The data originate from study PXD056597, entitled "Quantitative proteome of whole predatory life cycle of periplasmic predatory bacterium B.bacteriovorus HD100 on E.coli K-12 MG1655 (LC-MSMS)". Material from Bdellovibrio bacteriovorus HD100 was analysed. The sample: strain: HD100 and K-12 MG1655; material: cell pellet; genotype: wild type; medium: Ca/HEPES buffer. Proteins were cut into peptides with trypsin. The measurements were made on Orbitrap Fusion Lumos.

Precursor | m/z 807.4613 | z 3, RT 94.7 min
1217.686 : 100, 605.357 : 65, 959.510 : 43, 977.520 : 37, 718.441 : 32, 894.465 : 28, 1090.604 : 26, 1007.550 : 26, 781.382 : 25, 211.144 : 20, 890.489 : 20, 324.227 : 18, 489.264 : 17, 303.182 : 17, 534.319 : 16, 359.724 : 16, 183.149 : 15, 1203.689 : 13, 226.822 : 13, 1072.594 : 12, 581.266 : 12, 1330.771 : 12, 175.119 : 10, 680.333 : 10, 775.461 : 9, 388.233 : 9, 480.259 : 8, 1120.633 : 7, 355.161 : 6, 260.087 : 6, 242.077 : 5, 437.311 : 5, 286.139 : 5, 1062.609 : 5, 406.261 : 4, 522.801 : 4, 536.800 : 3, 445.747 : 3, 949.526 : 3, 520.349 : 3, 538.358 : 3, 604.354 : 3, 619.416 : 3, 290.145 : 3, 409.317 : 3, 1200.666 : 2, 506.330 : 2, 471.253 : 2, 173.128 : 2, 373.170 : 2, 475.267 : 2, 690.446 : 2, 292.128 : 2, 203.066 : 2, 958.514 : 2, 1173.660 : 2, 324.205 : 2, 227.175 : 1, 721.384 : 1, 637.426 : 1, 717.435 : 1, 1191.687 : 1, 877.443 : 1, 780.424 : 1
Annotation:
175.119  y1 +R
290.145  y2 +D
581.266  y4 +YQ
680.333  y5 +V
781.382  y6 +T
894.465  y7 +I
1007.550  y8 +I
1120.633  y9 +I
1217.686  y10 +P
1330.771  y11 +I
406.261  b1 +[TMTpro]-T
534.319  b2 +Q
605.357  b3 +A
718.441  b4 +L
775.461  b5 +G
890.489  b6 +D
977.520  b7 +S
1090.604  b8 +I
1203.689  b9 +I
877.443  y7-NH3
1200.666  y10-NH3
959.510  b7-H2O
1072.594  b8-H2O
506.330  a2
690.446  a4
949.526  a7
1062.609  a8
183.149  internal IP-CO
203.066  internal DS
211.144  internal IP
227.175  internal II
242.077  internal GDS-H2O
260.087  internal GDS
286.139  internal LGD
292.128  internal YQ
324.227  internal IIP
373.170  internal LGDS
437.311  internal IIPI
538.358  internal PIIIT
637.426  internal PIIITV
Call: [TMTpro]-TQALGDSIIPIIITVYQDR
Match confidence: 99%
Theoretical neutral mass: 2419.3647 Da | Organism: Bdellovibrio bacteriovorus